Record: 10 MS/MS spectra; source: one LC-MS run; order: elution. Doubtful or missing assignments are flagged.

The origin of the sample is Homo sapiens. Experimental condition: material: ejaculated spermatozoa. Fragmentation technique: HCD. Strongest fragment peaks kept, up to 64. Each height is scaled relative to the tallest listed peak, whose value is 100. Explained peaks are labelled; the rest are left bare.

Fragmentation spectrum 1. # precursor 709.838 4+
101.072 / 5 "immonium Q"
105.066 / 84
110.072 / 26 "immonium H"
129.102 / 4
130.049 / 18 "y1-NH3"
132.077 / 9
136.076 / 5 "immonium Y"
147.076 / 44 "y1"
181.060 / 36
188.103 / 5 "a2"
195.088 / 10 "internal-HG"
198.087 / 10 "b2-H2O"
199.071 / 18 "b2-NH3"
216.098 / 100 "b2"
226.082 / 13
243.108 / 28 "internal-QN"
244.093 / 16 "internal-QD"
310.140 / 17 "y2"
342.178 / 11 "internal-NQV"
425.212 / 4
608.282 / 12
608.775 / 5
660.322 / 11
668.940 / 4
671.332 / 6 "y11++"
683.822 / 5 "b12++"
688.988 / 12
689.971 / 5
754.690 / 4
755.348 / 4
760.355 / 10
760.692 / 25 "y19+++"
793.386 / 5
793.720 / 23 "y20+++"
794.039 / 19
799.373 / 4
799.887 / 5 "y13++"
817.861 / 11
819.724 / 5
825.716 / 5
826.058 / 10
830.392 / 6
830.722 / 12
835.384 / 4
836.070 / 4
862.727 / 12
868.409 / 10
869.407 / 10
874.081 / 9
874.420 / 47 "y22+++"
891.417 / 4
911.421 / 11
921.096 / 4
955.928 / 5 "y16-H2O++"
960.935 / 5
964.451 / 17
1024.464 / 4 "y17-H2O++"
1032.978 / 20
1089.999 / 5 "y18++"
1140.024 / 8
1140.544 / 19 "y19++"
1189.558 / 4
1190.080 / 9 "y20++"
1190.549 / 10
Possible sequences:
1) SQNQVTIHSQDQEHGHKEN(+0.98)KISYQ (confidence 0.65)
2) SQNQVTIHSQDQEHGHKENKISYQ at M+1 (confidence 0.10)
3) SQNQ(+0.98)VTIHSQDQEHGHKENKISYQ (confidence 0.05)
4) SQN(+0.98)QVTIHSQDQEHGHKENKISYQ (confidence 0.05)

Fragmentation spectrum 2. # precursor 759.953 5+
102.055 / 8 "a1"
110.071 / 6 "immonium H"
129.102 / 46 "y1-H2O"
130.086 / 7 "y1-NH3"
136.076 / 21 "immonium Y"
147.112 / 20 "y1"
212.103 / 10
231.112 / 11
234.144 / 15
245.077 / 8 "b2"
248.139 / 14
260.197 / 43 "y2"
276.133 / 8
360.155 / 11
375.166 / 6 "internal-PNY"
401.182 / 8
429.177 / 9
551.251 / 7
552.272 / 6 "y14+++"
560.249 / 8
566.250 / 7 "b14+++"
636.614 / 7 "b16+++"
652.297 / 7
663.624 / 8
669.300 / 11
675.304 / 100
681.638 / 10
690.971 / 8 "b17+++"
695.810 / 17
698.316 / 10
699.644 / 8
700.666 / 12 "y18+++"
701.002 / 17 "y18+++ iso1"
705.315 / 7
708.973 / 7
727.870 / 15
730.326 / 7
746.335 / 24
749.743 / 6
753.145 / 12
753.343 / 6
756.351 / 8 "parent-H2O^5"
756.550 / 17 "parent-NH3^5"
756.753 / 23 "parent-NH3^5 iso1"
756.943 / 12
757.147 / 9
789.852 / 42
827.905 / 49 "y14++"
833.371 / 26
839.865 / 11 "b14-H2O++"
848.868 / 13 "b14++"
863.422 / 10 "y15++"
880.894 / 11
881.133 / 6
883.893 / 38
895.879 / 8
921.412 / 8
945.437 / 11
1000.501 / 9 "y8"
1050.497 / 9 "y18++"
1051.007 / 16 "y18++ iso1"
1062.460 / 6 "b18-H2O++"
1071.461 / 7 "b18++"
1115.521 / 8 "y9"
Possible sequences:
1) EDVNKQEEKNEDHTPNYAPANEKN(+0.98)GNYYKDIK (confidence 0.85)

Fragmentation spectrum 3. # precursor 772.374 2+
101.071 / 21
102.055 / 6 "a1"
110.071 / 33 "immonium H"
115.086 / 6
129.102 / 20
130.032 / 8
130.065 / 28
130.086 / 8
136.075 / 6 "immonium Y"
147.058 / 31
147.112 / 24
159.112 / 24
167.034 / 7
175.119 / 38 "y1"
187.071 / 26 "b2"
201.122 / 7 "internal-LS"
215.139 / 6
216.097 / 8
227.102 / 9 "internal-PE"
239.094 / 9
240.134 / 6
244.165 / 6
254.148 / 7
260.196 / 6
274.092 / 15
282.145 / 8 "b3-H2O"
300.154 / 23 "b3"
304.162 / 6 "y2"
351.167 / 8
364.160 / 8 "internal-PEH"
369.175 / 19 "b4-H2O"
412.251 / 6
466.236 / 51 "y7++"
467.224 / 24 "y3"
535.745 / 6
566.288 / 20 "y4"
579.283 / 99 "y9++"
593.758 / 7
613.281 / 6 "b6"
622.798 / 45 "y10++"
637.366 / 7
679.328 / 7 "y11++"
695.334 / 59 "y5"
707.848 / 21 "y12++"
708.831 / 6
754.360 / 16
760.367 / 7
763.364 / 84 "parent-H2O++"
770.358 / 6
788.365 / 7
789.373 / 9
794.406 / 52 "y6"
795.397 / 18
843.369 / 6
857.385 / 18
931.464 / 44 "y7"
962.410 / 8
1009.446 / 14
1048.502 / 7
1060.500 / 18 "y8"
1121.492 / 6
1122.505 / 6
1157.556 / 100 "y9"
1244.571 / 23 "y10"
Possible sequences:
1) Q(+0.98)GLSPEHVEVYER (confidence 0.99)

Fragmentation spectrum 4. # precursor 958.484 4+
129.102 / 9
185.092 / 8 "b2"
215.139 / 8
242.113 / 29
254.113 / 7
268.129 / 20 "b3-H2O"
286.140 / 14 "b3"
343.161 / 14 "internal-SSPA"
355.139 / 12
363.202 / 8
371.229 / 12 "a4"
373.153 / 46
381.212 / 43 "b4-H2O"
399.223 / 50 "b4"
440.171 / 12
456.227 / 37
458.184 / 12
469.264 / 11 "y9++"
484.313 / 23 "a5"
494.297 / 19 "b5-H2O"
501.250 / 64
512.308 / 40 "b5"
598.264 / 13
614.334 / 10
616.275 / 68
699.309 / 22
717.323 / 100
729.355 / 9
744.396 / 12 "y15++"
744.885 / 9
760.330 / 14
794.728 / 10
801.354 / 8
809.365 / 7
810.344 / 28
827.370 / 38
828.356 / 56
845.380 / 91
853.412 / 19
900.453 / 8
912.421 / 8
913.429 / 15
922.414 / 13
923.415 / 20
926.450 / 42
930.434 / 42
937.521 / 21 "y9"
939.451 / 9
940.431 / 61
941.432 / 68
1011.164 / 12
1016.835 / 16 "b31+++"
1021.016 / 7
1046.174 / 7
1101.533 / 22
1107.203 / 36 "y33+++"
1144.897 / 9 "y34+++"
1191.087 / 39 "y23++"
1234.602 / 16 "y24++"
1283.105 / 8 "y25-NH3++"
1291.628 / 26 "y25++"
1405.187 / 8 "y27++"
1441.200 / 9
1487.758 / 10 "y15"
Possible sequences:
1) SPTIIPSSPAANLNSPDELQSSHPSAGHTPGPQRPAKS (confidence 0.90)

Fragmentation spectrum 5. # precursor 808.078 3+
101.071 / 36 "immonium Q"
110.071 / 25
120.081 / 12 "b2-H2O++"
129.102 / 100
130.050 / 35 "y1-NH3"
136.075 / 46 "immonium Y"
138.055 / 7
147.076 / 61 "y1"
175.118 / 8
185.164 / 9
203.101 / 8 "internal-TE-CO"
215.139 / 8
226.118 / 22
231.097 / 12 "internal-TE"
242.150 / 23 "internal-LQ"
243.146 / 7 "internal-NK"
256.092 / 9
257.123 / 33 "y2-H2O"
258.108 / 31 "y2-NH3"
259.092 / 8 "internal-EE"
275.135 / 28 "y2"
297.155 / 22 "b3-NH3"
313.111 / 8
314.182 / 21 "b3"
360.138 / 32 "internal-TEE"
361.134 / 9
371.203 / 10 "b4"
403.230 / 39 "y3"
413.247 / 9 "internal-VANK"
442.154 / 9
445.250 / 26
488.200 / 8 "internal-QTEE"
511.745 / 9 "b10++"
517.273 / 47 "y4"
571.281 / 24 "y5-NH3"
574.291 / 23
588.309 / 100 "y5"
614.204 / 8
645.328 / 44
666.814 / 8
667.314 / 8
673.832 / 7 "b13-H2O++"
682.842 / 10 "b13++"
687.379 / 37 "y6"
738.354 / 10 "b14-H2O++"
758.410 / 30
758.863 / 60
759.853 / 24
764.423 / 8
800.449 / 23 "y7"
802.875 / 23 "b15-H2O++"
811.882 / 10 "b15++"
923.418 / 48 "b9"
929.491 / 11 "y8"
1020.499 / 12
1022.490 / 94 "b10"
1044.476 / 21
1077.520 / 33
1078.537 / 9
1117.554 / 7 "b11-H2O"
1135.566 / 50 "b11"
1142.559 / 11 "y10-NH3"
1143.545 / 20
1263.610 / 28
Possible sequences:
1) KQGGSQSSYVLQTEELVANKQQ (confidence 0.99)

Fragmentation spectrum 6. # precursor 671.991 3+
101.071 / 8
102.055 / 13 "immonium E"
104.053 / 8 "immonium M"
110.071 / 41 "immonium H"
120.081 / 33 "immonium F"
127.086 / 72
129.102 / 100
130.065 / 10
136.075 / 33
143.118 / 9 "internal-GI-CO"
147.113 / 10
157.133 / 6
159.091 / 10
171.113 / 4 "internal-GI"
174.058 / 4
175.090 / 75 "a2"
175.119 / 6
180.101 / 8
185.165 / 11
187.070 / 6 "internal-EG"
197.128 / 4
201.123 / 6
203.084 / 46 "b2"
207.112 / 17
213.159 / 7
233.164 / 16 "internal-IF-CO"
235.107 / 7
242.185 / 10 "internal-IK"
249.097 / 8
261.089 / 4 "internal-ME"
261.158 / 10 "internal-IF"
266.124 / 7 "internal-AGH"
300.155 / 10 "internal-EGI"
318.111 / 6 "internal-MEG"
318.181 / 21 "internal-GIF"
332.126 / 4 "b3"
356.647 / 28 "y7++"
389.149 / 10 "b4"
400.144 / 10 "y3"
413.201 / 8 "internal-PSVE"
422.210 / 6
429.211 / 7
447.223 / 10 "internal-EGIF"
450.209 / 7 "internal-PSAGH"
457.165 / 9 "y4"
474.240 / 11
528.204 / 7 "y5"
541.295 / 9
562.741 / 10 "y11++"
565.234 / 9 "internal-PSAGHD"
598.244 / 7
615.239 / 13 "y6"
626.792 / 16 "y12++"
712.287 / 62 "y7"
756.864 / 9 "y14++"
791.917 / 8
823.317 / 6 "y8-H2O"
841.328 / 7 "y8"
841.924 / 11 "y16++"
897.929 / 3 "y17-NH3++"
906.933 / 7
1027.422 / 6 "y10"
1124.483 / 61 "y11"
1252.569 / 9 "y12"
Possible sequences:
1) AMEGIFIKPSVEPSAGHDE (confidence 0.99)

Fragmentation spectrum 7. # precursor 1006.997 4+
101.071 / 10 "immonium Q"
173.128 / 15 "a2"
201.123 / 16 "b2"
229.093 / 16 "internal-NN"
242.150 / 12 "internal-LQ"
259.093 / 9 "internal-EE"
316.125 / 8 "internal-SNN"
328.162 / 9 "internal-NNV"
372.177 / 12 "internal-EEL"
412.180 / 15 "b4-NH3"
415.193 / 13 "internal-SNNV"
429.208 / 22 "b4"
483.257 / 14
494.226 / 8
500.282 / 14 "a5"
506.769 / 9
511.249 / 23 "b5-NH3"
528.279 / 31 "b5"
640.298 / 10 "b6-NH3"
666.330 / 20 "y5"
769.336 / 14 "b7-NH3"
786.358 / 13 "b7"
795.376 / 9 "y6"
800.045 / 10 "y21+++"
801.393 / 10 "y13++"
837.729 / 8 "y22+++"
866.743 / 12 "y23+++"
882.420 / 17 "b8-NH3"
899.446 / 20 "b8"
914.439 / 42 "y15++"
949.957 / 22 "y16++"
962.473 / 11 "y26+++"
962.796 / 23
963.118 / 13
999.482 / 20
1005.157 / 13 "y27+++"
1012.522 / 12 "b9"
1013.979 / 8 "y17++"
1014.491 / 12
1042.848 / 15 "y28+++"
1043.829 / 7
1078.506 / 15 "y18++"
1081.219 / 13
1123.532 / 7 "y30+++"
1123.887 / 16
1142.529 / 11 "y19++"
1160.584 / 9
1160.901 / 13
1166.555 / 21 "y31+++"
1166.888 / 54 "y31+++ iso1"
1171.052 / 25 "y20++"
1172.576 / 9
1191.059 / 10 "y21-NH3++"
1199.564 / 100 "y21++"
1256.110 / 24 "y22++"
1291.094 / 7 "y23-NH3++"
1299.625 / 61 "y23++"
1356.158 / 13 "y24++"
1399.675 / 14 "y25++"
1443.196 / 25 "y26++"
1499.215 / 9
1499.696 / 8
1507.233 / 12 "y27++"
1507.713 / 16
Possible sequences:
1) LSNNVEELLQSSLSLGGQEQAPEHKQEQGVEHRQEP (confidence 0.99)

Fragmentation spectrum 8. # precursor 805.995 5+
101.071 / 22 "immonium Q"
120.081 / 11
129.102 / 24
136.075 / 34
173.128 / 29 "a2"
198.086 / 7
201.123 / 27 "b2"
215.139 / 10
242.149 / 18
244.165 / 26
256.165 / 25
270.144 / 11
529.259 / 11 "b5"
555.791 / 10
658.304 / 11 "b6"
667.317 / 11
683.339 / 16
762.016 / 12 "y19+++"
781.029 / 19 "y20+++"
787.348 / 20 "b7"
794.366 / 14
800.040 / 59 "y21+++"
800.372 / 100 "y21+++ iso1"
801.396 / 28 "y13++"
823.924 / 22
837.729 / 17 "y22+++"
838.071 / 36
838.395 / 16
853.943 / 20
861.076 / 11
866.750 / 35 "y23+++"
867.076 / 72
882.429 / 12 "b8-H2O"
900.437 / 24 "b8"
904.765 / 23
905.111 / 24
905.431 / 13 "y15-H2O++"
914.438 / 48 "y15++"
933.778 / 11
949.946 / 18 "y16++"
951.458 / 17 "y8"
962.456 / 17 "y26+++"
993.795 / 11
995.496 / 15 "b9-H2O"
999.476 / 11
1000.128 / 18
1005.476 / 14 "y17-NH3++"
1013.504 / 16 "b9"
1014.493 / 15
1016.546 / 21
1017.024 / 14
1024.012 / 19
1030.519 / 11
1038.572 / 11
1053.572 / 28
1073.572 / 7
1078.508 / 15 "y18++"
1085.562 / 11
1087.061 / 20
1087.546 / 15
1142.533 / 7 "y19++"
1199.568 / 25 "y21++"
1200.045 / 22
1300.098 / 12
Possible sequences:
1) LSN(+0.98)NVEELLQSSLSLGGQEQAPEHKQEQGVEHRQEP (confidence 0.45)
2) LSNN(+0.98)VEELLQSSLSLGGQEQAPEHKQEQGVEHRQEP (confidence 0.45)

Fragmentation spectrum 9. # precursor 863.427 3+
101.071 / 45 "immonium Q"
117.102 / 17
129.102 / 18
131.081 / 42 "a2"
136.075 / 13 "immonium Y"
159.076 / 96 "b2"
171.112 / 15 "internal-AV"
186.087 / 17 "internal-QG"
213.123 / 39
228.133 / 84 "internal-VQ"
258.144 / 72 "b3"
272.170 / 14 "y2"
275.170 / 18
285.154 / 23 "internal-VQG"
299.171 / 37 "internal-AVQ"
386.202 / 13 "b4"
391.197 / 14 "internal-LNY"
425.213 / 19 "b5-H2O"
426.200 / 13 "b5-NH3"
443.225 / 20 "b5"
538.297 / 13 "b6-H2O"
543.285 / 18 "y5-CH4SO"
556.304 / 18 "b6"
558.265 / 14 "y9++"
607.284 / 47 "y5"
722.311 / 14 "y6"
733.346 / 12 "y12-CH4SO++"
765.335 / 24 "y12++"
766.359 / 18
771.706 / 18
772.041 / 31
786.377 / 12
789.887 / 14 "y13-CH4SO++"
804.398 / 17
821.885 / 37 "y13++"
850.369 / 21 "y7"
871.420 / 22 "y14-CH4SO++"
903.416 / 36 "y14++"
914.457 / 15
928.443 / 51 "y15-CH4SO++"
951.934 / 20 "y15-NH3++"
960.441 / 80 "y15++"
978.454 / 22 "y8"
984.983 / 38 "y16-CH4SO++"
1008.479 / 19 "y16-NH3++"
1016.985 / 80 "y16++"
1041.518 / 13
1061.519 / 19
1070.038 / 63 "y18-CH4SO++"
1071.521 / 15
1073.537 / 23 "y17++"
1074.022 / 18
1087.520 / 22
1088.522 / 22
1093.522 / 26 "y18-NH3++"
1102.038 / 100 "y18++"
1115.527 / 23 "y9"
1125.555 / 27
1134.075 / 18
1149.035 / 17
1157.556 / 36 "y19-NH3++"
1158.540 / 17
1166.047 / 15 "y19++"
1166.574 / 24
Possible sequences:
1) SAVQGLLNYINNWHKQDTSM(+15.99)RP (confidence 0.99)

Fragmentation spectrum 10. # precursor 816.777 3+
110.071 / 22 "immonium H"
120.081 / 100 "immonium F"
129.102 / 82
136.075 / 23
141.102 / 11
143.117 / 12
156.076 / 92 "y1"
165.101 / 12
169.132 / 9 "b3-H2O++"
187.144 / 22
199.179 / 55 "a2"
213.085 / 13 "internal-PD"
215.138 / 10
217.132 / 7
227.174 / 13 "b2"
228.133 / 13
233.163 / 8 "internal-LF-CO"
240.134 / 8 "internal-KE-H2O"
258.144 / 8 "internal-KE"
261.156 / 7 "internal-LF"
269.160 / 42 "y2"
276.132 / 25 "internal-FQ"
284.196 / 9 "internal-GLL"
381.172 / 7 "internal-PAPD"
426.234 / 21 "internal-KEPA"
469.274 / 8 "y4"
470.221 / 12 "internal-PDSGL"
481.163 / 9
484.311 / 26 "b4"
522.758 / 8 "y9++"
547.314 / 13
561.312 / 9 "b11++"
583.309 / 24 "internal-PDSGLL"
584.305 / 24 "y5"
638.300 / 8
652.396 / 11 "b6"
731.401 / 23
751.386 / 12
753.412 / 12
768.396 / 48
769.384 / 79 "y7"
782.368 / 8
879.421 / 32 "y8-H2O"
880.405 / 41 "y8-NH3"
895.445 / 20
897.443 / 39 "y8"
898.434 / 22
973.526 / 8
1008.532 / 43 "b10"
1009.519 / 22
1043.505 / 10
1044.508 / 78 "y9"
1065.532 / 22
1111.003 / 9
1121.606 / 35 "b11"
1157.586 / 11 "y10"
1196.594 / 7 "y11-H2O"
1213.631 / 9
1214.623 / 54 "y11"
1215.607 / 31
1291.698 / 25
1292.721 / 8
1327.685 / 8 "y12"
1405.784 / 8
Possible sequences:
1) LIKEPAPDSGLLGLFQGQN(+0.98)SLLH (confidence 0.65)
2) LIKEPAPDSGLLGLFQGQ(+0.98)NSLLH (confidence 0.25)
3) LIKEPAPDSGLLGLFQ(+0.98)GQNSLLH (confidence 0.10)